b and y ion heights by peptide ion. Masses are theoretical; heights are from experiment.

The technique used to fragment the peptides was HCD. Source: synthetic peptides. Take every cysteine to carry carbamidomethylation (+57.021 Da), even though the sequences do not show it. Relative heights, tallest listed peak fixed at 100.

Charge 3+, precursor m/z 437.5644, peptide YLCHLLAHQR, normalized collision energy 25
mass=175.119;height=3(y1)  mass=220.622;height=7(y3++)  mass=256.140;height=3(y4++)  mass=277.155;height=9(b2)
mass=303.178;height=6(y2)  mass=312.682;height=2(y5++)  mass=344.168;height=1(b5++)  mass=369.224;height=4(y6++)
mass=400.710;height=1(b6++)  mass=437.754;height=29(y7++)  mass=440.236;height=12(y3)  mass=511.274;height=19(y4)
mass=517.769;height=100(y8++)  mass=574.311;height=43(y9++)  mass=624.358;height=14(y5)  mass=687.328;height=4(b5)
mass=737.442;height=11(y6)  mass=800.412;height=1(b6)  mass=871.449;height=2(b7)  mass=874.501;height=2(y7)

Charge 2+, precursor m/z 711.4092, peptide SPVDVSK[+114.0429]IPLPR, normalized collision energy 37
mass=175.119;height=11(y1)  mass=185.092;height=40(b2)  mass=272.172;height=22(y2)  mass=284.160;height=9(b3)
mass=385.256;height=5(y3)  mass=399.187;height=49(b4)  mass=482.309;height=77(y4)  mass=498.256;height=9(b5)
mass=595.393;height=29(y5)  mass=667.893;height=4(y11++)  mass=837.531;height=23(y6)  mass=924.562;height=100(y7)
mass=940.510;height=3(b8)  mass=1023.631;height=47(y8)  mass=1138.658;height=94(y9)  mass=1237.726;height=33(y10)

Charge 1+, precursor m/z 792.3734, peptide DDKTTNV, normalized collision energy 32
mass=232.129;height=27(y2)  mass=333.177;height=9(y3)  mass=359.156;height=56(b3)  mass=434.225;height=10(y4)
mass=460.204;height=100(b4)  mass=561.251;height=46(b5)  mass=562.320;height=20(y5)  mass=675.294;height=30(b6)
mass=677.346;height=12(y6)

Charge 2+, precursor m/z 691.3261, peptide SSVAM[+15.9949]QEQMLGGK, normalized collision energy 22
mass=147.113;height=71(y1)  mass=204.134;height=14(y2)  mass=261.156;height=100(y3)  mass=274.140;height=38(b3)
mass=345.177;height=33(b4)  mass=374.240;height=29(y4)  mass=492.212;height=10(b5)  mass=505.280;height=14(y5)
mass=554.760;height=90(y10++)  mass=604.294;height=76(y11++)  mass=633.339;height=29(y6)  mass=762.381;height=48(y7)
mass=877.372;height=10(b8)  mass=890.440;height=62(y8)  mass=1008.412;height=10(b9)  mass=1037.475;height=76(y9)
mass=1108.513;height=95(y10)  mass=1121.497;height=43(b10)  mass=1235.539;height=38(b12)

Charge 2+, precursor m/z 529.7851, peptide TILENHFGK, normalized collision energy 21
mass=147.113;height=1(y1)  mass=204.134;height=4(y2)  mass=215.139;height=44(b2)  mass=328.223;height=7(b3)
mass=351.203;height=6(y3)  mass=422.719;height=43(y7++)  mass=457.266;height=3(b4)  mass=479.261;height=7(y8++)
mass=488.262;height=1(y4)  mass=602.305;height=8(y5)  mass=708.367;height=3(b6)  mass=731.347;height=22(y6)
mass=844.431;height=100(y7)  mass=855.436;height=5(b7)  mass=912.457;height=2(b8)